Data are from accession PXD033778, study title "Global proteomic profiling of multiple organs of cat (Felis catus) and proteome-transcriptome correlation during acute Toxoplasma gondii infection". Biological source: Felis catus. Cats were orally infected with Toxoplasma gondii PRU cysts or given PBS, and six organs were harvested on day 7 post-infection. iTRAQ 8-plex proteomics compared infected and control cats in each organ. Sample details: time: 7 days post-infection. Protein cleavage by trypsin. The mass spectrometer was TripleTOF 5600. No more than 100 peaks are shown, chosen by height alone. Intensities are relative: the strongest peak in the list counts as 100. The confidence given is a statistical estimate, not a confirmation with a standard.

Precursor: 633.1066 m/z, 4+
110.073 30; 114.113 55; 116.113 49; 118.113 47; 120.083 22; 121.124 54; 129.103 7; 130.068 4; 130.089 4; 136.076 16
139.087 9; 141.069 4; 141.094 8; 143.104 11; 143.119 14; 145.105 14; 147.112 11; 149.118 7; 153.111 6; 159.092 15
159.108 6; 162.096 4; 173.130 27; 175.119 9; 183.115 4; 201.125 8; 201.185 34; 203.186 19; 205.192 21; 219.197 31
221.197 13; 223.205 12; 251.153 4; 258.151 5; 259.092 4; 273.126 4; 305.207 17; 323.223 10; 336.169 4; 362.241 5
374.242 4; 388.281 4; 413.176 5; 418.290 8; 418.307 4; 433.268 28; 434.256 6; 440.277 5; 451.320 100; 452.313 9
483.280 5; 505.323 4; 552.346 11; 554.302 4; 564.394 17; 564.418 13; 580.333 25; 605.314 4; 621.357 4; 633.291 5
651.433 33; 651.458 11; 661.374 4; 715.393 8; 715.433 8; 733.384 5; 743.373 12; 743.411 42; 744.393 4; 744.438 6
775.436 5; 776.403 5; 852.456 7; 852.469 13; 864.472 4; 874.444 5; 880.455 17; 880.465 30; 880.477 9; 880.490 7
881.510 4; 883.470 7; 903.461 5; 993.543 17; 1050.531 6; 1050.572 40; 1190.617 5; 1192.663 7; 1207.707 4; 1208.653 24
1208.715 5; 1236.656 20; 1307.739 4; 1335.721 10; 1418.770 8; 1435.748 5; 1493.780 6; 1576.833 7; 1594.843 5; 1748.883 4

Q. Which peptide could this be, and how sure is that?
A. (+304.21)-QFYHLGWVTGTGGGISLK(+304.21)
Assignment confidence: almost certain

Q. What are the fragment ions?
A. 451.320 is y1, 114.113 is reporter, 116.113 is reporter, 118.113 is reporter, 743.411 is b3, 1050.572 is b6, 651.433 is y3, 110.073 is H immonium, 880.465 is b4, 433.268 is b1, 173.130 is int VT-28, 580.333 is b2, 1208.653 is a7, 1236.656 is b7, 993.543 is b5, 564.394 is y2, 136.076 is Y immonium, 159.092 is W immonium, 852.469 is a4, 552.346 is a2, 1335.721 is b8, 201.125 is int VT, 1418.770 is b9-18, 883.470 is b14^2+, 1576.833 is b11-18, 1493.780 is b10, 1594.843 is b11, 874.444 is b14-18^2+, 251.153 is int HL, 1748.883 is b14-17, 183.115 is int VT-18

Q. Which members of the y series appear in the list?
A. y1, y2 and y3.